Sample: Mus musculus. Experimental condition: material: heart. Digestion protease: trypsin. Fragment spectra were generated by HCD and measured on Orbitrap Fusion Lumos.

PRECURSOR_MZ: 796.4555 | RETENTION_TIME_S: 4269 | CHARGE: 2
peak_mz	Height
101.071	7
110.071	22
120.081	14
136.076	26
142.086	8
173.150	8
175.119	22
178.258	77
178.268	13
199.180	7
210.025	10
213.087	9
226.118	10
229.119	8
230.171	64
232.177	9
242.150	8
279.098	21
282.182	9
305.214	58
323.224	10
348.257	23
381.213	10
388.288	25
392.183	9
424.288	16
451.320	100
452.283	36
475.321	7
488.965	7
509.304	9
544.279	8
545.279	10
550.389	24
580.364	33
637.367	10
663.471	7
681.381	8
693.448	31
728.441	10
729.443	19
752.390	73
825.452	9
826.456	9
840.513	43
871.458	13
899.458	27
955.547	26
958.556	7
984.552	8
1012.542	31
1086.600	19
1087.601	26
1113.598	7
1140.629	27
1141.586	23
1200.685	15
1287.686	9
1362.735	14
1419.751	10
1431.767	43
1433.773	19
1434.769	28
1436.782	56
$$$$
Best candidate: (tmtpro)-FGQN(deam)FLEK(tmtpro) (0.99)
PTMs: a TMTpro tag on the N-terminus, deamidation on N4 and a TMTpro tag on K8
Calculated mass: 1590.8903 Da
Error: +3.9 ppm
Intensity explained: 42%
Cleavages seen: 7 of 7
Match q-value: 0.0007
Protein match: Sarcalumenin (Srl, Q7TQ48)
Organism: Mus musculus
Measured neutral mass: 1590.896 Da
Order taken from the database: none
Peak annotations: Q immonium 101.071, F immonium 120.081, whole tag 305.214, a1 424.288, y1 451.320, b1 452.283, b2 509.304, y2 580.364, b3 637.367, y3 693.448, b4 752.390, y4 840.513, b5 899.458, y5 955.547, a6 984.552, b6 1012.542, a7 1113.598, y7 1140.629, b7 1141.586